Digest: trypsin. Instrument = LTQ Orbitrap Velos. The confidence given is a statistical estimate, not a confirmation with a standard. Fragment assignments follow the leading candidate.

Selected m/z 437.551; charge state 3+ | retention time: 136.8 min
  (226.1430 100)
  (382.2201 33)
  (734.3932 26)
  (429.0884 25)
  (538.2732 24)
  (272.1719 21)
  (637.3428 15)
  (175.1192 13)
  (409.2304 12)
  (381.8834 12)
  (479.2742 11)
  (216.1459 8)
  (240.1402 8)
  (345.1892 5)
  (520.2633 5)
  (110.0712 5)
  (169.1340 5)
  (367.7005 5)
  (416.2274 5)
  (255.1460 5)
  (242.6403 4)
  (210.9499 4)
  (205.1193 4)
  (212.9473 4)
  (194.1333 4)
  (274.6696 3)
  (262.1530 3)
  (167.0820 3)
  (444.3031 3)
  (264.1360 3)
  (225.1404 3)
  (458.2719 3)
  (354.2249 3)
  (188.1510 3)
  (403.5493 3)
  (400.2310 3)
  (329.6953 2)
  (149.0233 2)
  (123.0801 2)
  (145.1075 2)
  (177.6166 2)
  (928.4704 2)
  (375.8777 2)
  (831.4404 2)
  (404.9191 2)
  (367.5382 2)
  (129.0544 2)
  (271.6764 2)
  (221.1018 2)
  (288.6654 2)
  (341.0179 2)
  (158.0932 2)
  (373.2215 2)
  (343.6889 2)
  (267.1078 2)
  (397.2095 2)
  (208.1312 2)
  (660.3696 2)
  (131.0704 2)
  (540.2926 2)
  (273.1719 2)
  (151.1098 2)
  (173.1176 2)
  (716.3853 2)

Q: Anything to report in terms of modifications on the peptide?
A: Yes. Modification entry: an iTRAQ 4-plex tag on the N-terminus and phosphorylation on S3.

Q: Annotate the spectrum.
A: 175.1192: y1 +R; 272.1719: y2 +P; 409.2304: y3 +H; 205.1193: y3++; 538.2732: y4 +E; 637.3428: y5 +V; 734.3932: y6 +P; 367.7005: y6++; 831.4404: y7 +P; 416.2274: y7++; 216.1459: b1 +[iTRAQ4plex]-A; 158.0932: y1-NH3; 255.1460: y2-NH3; 520.2633: y4-H2O; 716.3853: y6-H2O; 382.2201: b3-H3PO4; 479.2742: b4-H3PO4; 188.1510: a1; 267.1078: internal EH; 110.0712: H immonium; 145.1075: cleaved tag; 273.1719: y2 iso1

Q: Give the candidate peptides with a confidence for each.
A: [iTRAQ4plex]-APS[Phospho]PPVEHPR - 0.99

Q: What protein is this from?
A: Proline and serine-rich protein 2 (PROSER2, Q86WR7), residues 177 to 186.

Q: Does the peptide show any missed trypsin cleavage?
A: Missed cleavages: none.

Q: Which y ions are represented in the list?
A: y1, y2, y3, y4, y5, y6 and y7.

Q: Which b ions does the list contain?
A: b1.